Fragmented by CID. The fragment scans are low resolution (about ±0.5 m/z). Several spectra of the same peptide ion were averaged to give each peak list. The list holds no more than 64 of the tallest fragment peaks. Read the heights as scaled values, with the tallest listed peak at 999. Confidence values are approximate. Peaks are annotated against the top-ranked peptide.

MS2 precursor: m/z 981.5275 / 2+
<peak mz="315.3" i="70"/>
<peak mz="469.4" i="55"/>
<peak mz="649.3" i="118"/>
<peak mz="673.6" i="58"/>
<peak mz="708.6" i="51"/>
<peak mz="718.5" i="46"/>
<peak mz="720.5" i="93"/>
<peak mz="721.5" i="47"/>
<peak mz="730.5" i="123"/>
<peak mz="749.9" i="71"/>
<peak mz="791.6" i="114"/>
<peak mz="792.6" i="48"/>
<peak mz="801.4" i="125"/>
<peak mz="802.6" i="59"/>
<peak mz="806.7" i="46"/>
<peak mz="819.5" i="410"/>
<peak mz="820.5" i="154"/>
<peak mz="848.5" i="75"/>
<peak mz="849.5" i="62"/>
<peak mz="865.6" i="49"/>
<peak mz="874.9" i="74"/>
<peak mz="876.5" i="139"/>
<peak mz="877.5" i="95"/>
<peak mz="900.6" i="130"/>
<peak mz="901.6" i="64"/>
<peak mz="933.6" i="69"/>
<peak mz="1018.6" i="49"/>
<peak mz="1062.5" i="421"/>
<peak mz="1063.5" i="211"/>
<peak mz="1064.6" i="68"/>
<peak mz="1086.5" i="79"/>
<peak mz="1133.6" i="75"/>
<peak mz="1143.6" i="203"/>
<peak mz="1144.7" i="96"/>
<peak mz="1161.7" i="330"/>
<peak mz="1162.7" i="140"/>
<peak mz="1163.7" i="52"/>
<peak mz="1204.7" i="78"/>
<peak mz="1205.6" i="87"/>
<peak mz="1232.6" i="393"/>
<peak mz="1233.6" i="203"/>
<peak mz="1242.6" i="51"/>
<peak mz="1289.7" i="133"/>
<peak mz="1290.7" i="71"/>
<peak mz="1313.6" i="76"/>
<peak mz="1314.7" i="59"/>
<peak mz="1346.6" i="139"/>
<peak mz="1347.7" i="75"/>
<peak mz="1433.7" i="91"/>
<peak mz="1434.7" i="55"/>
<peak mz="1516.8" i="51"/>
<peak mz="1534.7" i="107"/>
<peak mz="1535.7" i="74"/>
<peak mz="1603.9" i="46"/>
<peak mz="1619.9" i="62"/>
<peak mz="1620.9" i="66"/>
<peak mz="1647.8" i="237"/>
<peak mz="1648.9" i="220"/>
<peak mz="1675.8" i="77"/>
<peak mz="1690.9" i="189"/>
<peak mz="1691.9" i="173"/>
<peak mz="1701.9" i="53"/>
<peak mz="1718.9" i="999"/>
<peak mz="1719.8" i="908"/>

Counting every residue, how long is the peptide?
The peptide has 20 residues.

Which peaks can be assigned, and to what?
315.3 (y3), 649.3 (b5), 720.5 (b6), 721.5 (b6 M+1), 730.5 (y8), 791.6 (a7), 801.4 (y9 or b7-H2O), 819.5 (b7), 820.5 (b7 M+1), 848.5 (a8), 865.6 (y18-H2O(2+)), 876.5 (b8), 877.5 (b8 M+1), 900.6 (y10), 901.6 (y10 M+1), 933.6 (b9), 1062.5 (b10), 1063.5 (b10 M+1), 1086.5 (y12), 1133.6 (a11), 1143.6 (y13), 1144.7 (y13 M+1), 1161.7 (b11), 1162.7 (b11 M+1), 1204.7 (a12), 1232.6 (b12), 1233.6 (b12 M+1), 1242.6 (y14), 1289.7 (b13), 1290.7 (b13 M+1), 1313.6 (y15), 1314.7 (y15 M+1), 1346.6 (b14), 1347.7 (b14 M+1), 1433.7 (b15), 1434.7 (b15 M+1), 1516.8 (b16-H2O), 1534.7 (b16), 1535.7 (b16 M+1), 1619.9 (a17), 1647.8 (b17), 1648.9 (b17 M+1), 1690.9 (a18), 1701.9 (b18-NH3), 1718.9 (b18), 1719.8 (b18 M+1)

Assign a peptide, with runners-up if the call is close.
TIFMRAVGGEVAGGSTLAPK
Confidence: confident

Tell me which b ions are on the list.
b5, b6, b7, b8, b9, b10, b11, b12, b13, b14, b15, b16, b17 and b18.

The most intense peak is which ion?
At m/z 1718.9 the ion is b18, which denotes the first 18 residues (TIFMRAVGGEVAGGSTLA), charge 1+.

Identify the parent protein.
Large ribosomal subunit protein uL11A (rpl1201, P0CT83), residues 12 to 31; the same sequence is also encoded elsewhere (other genes: 1).

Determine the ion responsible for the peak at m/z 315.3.
m/z 315.3 is due to y3, that is, the last 3 residues (APK), charge 1+.